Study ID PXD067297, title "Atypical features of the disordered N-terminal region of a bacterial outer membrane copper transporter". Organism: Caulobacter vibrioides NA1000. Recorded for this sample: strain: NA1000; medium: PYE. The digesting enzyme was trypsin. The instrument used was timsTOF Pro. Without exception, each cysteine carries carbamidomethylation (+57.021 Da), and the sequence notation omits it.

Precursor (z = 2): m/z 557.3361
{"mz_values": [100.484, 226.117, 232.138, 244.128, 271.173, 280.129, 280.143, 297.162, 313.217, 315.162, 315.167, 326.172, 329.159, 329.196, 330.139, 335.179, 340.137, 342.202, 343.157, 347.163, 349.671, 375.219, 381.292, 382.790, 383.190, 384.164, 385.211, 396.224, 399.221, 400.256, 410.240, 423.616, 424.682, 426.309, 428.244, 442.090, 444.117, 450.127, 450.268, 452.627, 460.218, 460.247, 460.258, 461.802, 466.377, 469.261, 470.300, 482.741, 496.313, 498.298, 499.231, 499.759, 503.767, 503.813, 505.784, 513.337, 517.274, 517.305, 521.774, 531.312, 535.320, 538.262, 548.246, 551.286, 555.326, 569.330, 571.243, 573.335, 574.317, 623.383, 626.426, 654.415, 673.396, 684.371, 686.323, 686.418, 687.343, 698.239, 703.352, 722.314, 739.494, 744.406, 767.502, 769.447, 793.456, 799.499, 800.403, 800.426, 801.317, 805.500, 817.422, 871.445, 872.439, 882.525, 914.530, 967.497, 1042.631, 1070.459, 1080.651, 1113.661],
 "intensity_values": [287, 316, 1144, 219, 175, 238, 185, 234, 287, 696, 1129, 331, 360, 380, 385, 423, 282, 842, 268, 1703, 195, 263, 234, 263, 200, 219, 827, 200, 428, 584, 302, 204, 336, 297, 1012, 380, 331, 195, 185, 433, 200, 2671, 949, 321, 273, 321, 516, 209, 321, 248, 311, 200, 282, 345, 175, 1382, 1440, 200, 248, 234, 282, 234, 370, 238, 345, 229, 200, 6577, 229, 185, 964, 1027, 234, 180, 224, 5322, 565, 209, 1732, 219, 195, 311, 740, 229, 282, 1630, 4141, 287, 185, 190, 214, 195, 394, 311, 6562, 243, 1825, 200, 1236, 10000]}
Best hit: AKDLIILN[Deamidated]GR, very strong
PTMs: deamidation on N8
Chemical formula: C49H88N14O15
Precursor mass error: +2.1 ppm
Bonds covered: 8 of 9
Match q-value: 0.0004
Protein match: Putative acyl-CoA synthetase CCNA_01223 (CCNA_01223, A0A0H3C605)
Precursor neutral mass: 1112.658 Da
What each peak is: parent 1113.66, y5 573.34, y8 914.53, y6 686.42, y4 460.25, y9 1042.63, y3 347.16, y7 799.50, y2 232.14, b3 315.17, b6 654.42, b4 428.24, a6 626.43, DLI internal 342.20, b7 767.50, y7^2 400.26, KDLI internal 470.30, ILN[Deamidated]G internal 399.22, y3-17 330.14, y3-18 329.16, b8 882.53, b4-18 410.24, KD internal 244.13, b5^2 271.17